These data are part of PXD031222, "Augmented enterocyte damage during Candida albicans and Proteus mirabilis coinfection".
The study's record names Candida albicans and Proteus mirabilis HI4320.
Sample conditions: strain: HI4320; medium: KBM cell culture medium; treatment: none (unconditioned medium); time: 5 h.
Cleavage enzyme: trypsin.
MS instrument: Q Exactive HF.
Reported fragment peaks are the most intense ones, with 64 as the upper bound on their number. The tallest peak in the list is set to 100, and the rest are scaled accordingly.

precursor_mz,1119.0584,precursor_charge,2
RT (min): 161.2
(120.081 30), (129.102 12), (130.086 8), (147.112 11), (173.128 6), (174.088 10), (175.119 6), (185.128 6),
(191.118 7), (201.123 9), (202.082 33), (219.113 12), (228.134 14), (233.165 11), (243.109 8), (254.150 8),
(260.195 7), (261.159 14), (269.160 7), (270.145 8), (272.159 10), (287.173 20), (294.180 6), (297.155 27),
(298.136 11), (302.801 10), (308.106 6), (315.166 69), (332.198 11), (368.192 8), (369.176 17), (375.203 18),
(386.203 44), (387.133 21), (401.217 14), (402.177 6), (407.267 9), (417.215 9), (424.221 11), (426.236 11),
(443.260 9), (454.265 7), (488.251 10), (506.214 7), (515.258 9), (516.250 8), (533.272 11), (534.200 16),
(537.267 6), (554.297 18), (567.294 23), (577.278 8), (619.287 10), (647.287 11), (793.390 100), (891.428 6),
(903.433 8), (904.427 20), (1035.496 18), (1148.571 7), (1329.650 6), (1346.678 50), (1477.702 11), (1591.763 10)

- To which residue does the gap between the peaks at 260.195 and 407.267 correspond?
  The gap comes to 147.072. The residue that fits is phenylalanine (F), residue mass 147.068.

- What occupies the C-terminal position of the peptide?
  Lysine, written K.

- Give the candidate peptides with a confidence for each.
  #1 NSLAFLNMPTLNQPEC[+57.0215]FLK (99%)

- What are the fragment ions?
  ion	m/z
Imm-F	120.081
y1-H2O	129.102
y1-NH3	130.086
y1	147.112
SL-CO internal	173.128
a2	174.088
LA internal	185.128
AF-CO internal	191.118
SL internal	201.123
b2	202.082
AF internal	219.113
LN internal	228.134
FL-CO internal	233.165
NQ internal	243.109
SLA-H2O internal	254.150
y2	260.195
FL internal	261.159
SLA internal	272.159
a3	287.173
b3-H2O	297.155
b3-NH3	298.136
C[+57.0215]F internal	308.106
b3	315.166
LAF internal	332.198
b4-H2O	368.192
b4-NH3	369.176
FLN internal	375.203
b4	386.203
PEC[+57.0215] internal	387.133
y3	407.267
PTLN internal	426.236
b5-H2O	515.258
b5-NH3	516.250
b5	533.272
PEC[+57.0215]F internal	534.200
y4	567.294
PEC[+57.0215]FL internal	647.287
y6	793.390
b8	891.428
y7-H2O	903.433
y7-NH3	904.427
y8	1035.496
y9	1148.571
y11-NH3	1329.650
y11	1346.678
y12	1477.702
y13	1591.763

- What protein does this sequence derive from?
  Chromate reductase (NADPH-dependent FMN reductase) (chrR, B4F0I4, Proteus mirabilis), residues 129 to 147.

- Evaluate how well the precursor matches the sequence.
  That is an error of +0.1 ppm, since the calculated m/z is 1119.0583.

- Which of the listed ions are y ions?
  y1, y2, y3, y4, y6, y8, y9, y11, y12 and y13.